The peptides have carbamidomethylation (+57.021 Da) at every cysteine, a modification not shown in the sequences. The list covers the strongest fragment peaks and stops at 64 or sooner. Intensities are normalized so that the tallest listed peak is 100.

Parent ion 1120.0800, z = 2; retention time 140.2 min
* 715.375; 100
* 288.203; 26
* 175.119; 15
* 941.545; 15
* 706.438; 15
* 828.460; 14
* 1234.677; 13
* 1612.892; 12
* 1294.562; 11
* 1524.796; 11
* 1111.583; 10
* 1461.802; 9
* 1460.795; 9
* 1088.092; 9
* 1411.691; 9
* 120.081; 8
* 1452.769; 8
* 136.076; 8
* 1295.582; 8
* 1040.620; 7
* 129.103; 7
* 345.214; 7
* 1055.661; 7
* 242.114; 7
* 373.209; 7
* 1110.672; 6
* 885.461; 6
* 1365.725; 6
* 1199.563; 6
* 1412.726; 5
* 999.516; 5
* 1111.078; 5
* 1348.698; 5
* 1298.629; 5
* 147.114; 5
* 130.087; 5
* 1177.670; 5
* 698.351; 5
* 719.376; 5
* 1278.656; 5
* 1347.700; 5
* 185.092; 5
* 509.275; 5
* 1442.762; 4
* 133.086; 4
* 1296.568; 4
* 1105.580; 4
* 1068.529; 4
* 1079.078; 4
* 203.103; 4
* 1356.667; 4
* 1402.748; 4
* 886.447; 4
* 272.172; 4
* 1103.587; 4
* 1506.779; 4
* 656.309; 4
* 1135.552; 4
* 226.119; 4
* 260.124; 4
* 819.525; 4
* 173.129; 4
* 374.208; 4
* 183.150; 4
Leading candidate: ELGGLGM[Oxidation]LSMGHVLIPQSDLR
Estimated confidence: 99%
Other contenders: n/a
Precursor error: -2.1 ppm
Intensity explained: 55%
Bonds covered: 10 of 20
Protein match: Pre-mRNA-processing-splicing factor 8 (PRPF8, Q6P2Q9)
Protein's organism: Homo sapiens
Neutral mass: 2238.145 Da
Interpreted peaks: 175.12 = y1, 288.20 = y2, 715.38 = y6, 828.46 = y7, 941.55 = y8, 1040.62 = y9, 1177.67 = y10, 1365.73 = y12, 1452.77 = y13, 885.46 = y16 2+, 1199.56 = b12, 1298.63 = b13, 1524.80 = b15, 698.35 = y6-NH3, 1348.70 = y12-NH3, 509.28 = b6-H2O, 656.31 = b7-H2O, 1460.80 = b15-CH4SO, 1506.78 = b15-H2O, 1088.09 = prec-CH4SO 2+, 1111.08 = prec-H2O 2+, 1111.58 = prec-NH3 2+, 226.12 = internal PQ, 1461.80 = b15-CH4SO 13C

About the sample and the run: The sample derives from Homo sapiens. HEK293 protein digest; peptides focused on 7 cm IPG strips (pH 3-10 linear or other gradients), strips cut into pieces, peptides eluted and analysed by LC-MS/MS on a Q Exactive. The sample: run type: fraction series; strain: HEK293; material: cells; dose: 250 µg peptide; fraction: 04. Peptides were produced with trypsin as the protease. Tandem mass spectra were obtained by HCD.